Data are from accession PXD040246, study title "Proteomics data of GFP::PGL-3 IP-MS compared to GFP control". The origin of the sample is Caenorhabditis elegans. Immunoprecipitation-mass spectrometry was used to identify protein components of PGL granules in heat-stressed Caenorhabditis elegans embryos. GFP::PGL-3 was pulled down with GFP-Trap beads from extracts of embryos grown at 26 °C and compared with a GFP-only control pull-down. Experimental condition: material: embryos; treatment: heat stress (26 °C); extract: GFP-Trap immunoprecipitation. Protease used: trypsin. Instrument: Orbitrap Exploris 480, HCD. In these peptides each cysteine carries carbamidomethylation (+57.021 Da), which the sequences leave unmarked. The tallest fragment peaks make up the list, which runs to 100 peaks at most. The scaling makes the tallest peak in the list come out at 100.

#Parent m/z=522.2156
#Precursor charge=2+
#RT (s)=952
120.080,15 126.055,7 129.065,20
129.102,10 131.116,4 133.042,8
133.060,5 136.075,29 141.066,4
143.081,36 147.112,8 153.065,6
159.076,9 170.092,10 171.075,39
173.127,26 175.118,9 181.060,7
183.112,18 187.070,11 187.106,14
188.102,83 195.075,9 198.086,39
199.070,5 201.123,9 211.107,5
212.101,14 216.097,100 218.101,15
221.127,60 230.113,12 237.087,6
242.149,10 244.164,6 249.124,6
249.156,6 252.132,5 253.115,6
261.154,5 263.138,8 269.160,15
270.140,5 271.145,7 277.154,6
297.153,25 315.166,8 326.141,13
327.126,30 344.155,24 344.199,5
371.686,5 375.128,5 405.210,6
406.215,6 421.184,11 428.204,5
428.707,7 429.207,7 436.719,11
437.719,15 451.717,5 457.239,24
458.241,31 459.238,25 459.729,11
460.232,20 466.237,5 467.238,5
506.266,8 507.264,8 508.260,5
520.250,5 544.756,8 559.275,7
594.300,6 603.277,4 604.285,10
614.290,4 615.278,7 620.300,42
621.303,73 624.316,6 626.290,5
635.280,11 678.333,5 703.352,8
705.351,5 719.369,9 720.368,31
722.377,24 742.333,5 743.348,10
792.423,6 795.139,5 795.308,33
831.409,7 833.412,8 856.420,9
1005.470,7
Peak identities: a2 at 221.127, y6 at 795.308, imm. F at 120.080, y5 at 635.280, y3 at 421.184, y1-18 at 129.102, imm. C(cam) at 133.042, y1 at 147.112, b2 at 249.124, y4 at 520.250, y2 at 261.154
Potential peptides:
1. TFCDVCNK: very likely
Calculated monoisotopic mass: 1042.4212 Da
Explained intensity: 12%
Protein match: Rho-associated protein kinase let-502 (let-502, P92199)
Location: 1071-1078